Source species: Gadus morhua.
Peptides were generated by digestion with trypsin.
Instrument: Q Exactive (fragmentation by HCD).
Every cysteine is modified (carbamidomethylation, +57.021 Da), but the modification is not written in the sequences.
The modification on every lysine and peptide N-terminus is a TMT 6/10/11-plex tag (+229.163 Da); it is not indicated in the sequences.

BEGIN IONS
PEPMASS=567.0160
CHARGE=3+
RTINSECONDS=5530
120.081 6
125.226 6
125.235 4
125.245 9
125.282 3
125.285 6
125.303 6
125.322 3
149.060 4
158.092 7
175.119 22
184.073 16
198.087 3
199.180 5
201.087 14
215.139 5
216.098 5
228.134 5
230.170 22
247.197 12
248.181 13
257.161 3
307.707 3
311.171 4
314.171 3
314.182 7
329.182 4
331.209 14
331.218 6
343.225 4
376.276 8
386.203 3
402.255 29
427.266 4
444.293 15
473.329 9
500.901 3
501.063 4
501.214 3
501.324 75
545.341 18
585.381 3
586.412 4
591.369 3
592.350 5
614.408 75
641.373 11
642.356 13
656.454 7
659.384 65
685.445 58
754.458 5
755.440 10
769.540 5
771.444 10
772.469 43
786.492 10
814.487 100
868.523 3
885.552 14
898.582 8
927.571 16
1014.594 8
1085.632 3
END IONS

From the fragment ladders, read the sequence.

The precursor appears at m/z 567.0160 with charge 3+; its neutral mass is 1698.026 Da.

y series, reading in from the C-terminus, initial value water plus a proton (19.018):
y1 175.119: +156.101 = R
y(n) 331.209: +156.090 = a mass that would fit R, or G + V
y(n) 444.293: +113.084 = L/I
y(n) 545.341: +101.048 = T
y(n) 659.384: +114.043 = N
y(n) 772.469: +113.085 = L/I
y(n) 885.552: +113.083 = L/I
y(n) 1014.594: +129.042 = E
y(n) 1085.632: +71.038 = A
Difference between MH+ and the last y ion: 613.40 = a stretch of undetermined residues

From the N-terminus, the b series, with one proton (1.007) as its origin:
b1 331.218: +330.211 = T with the terminal +229.16
b2 402.255: +71.037 = A
b3 501.324: +99.069 = V
b4 614.408: +113.084 = L/I
b5 685.445: +71.037 = A
b6 814.487: +129.042 = E
b7 927.571: +113.084 = L/I

These steps get as far as TAVLAELLNTL[156.090]R, leaving the gaps open. L stands for leucine or isoleucine, which have the same mass.

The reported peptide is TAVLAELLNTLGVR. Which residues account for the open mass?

GV accounts for the 156.090 gap (calc. 156.090).
The peptide's calculated mass is 1698.024 Da.

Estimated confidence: 0.99
Fragment ions:
814.487 → b6
614.408 → b4
501.324 → b3
659.384 → y6
685.445 → b5
772.469 → y7
402.255 → b2
230.170 → cleaved tag
175.119 → y1
545.341 → y5
927.571 → b7
444.293 → y4
331.209 → y3
885.552 → y8
201.087 → internal AE
642.356 → y6-NH3
641.373 → y6-H2O
755.440 → y7-NH3
786.492 → a6
473.329 → a3
1014.594 → y9
158.092 → y1-NH3
314.182 → y3-NH3
331.218 → b1
216.098 → internal NT
754.458 → y7-H2O
215.139 → internal TL
228.134 → internal LN
427.266 → y4-NH3
311.171 → internal LNT-H2O
329.182 → internal LNT
586.412 → a4
198.087 → internal NT-H2O
386.203 → internal NTLG
1085.632 → y10
314.171 → internal LAE
868.523 → y8-NH3
257.161 → y2-NH3